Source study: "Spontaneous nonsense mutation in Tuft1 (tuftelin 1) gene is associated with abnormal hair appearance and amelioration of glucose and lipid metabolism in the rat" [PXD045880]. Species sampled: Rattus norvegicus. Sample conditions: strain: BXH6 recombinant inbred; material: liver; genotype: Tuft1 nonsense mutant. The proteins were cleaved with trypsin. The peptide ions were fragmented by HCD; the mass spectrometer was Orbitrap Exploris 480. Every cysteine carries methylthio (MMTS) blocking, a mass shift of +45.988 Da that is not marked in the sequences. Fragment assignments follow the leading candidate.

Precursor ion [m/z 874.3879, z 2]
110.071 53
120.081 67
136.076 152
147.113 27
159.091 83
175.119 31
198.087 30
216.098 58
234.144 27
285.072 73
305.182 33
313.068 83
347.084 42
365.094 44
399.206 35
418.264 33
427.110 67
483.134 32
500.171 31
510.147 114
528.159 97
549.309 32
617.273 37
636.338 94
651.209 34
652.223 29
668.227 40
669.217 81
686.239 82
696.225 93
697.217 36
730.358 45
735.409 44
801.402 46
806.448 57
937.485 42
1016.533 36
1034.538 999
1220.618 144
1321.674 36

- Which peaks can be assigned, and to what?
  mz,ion
136.076,immonium Y
147.113,y1
159.091,immonium W
198.087,internal NT-H2O
216.098,internal NT
234.144,y2
285.072,a2
305.182,y3
313.068,b2
347.084,internal CNT-H2O
365.094,internal CNT
399.206,internal PMAV
418.264,y4
427.110,b3
510.147,b4-H2O
528.159,b4
549.309,y5
636.338,y6
696.225,b5-H2O
697.217,b5-NH3
735.409,y7
806.448,y8
937.485,y9
1016.533,y10-H2O
1034.538,y10
1220.618,y11
1321.674,y12

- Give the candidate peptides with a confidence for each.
  YCNTWPMAVSMLASK
Probability: 0.99

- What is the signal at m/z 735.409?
  m/z: 735.409 | Ion: y7 | Description: the last 7 residues (VSMLASK), charge 1+

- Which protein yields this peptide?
  Sorbitol dehydrogenase (Sord, P27867), residues 300 to 314.

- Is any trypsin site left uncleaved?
  Missed cleavages: none.